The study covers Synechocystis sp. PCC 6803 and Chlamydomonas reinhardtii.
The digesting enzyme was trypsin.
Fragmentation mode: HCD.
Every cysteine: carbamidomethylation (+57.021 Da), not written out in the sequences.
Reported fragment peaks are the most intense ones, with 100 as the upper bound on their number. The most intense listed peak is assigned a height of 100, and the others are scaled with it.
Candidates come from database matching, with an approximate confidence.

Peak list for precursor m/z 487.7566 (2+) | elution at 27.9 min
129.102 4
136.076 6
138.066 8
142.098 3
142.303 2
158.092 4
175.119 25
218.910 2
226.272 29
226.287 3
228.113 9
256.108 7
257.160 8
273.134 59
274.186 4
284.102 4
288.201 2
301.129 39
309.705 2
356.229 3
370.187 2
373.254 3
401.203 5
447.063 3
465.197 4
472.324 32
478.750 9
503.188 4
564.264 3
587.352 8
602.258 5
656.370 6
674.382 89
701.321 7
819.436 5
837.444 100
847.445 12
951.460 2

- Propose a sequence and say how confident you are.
    HYSDVVVR - 0.99

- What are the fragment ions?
  136.076 = immonium Y | 158.092 = y1-NH3 | 175.119 = y1 | 257.160 = y2-NH3 | 273.134 = a2 | 274.186 = y2 | 301.129 = b2 | 356.229 = y3-NH3 | 373.254 = y3 | 401.203 = int SDVV | 465.197 = int YSDV | 472.324 = y4 | 478.750 = prec-H2O 2+ | 503.188 = b4 | 587.352 = y5 | 602.258 = b5 | 656.370 = y6-H2O | 674.382 = y6 | 701.321 = b6 | 819.436 = y7-H2O | 837.444 = y7

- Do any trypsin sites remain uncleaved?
  There are none.

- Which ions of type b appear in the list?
  b2, b4, b5 and b6.

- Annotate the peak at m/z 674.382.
  Ion: y6. m/z: 674.382. Corresponds to the last 6 residues (SDVVVR), charge 1+.

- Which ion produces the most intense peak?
  The peak at m/z 837.444 belongs to y7, i.e. the last 7 residues (YSDVVVR), charge 1+.